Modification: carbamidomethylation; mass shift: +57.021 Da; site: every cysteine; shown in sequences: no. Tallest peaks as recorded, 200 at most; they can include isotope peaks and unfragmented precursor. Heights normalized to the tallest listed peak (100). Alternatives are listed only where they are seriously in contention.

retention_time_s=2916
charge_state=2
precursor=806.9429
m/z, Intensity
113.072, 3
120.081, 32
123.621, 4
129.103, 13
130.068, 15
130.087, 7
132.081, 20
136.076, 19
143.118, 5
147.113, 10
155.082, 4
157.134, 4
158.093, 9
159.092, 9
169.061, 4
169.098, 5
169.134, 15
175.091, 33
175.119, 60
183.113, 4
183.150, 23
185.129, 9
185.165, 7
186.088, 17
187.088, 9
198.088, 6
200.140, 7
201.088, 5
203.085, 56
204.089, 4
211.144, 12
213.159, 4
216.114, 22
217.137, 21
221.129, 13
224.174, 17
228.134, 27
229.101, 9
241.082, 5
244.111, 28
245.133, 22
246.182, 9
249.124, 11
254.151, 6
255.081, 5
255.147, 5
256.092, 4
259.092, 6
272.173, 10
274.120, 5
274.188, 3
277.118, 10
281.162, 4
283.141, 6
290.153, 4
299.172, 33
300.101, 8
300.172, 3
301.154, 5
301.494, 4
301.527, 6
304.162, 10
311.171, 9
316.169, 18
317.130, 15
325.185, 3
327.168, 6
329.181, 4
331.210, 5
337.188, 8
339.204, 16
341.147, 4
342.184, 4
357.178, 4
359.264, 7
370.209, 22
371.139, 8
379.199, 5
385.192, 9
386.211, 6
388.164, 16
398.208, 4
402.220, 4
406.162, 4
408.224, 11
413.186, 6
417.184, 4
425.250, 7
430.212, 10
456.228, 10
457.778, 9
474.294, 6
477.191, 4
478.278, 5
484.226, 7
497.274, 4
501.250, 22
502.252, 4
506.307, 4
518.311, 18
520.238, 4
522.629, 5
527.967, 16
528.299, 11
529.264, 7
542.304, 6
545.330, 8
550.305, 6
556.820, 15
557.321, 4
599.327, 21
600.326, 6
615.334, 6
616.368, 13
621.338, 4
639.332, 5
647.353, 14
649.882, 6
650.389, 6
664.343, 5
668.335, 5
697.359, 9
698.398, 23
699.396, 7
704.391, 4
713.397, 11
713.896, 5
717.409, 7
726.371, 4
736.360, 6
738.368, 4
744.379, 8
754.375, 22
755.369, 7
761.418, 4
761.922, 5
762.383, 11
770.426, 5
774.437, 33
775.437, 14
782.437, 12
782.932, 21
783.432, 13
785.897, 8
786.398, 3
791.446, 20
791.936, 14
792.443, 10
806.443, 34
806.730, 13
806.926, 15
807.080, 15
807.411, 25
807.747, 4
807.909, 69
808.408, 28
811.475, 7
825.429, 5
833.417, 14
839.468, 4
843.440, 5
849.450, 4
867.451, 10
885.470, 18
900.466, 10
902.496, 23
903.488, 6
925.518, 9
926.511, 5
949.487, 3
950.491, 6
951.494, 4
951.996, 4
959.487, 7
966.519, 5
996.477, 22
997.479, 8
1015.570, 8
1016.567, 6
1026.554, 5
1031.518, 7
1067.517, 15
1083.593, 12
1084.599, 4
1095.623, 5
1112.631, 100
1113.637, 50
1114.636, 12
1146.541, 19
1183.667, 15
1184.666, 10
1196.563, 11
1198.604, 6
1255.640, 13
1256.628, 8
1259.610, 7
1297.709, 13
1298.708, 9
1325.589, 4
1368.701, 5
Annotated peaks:
147.11: y1
246.18: y2
359.26: y3
474.29: y4
545.33: y5
616.37: y6
717.41: y7
774.44: y8
902.50: y9
1112.63: y11
556.82: y11^2
1183.67: y12
1297.71: y13
203.09: b2
316.17: b3
430.21: b4
501.25: b5
129.10: y1-H2O
130.09: y1-NH3
528.30: y5-NH3
885.47: y9-NH3
413.19: b4-NH3
484.23: b5-NH3
175.09: a2
402.22: a4
283.14: NAP internal
299.17: ALN internal
339.20: PIQ internal
370.21: ALNA internal
497.27: PIQGT internal
204.09: b2 M+1
502.25: b5 M+1
557.32: y11^2 M+1
775.44: y8 M+1
1113.64: y11 M+1
1114.64: y11 M+2
1184.67: y12 M+1
1298.71: y13 M+1
Best candidate: MALNAPIQGTAADIVK (confident)
PTMs: none | Precursor mass error: +3.6 ppm | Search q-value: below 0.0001 | Order taken from the database: M1-A2, P6-I7
Looks chimeric with: AAFEEAYADEPFVR, 2+, precursor 807.88. Ions: y1 175.12, y2 274.19, b3 290.15, y4 518.31, y5 647.35, y6 762.38, y7 833.42, y8 996.48, y9 1067.52, y10 1196.56

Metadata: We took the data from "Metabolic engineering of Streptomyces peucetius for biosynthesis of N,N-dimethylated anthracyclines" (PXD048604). This one is from Streptomyces peucetius subsp. caesius. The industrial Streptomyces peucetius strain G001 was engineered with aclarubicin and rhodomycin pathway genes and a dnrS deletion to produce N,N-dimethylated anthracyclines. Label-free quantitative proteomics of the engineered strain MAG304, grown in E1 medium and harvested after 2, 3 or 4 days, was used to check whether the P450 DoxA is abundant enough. Protein digestion was performed with trypsin. For these measurements the instrument was Q Exactive HF and fragmentation was done by HCD.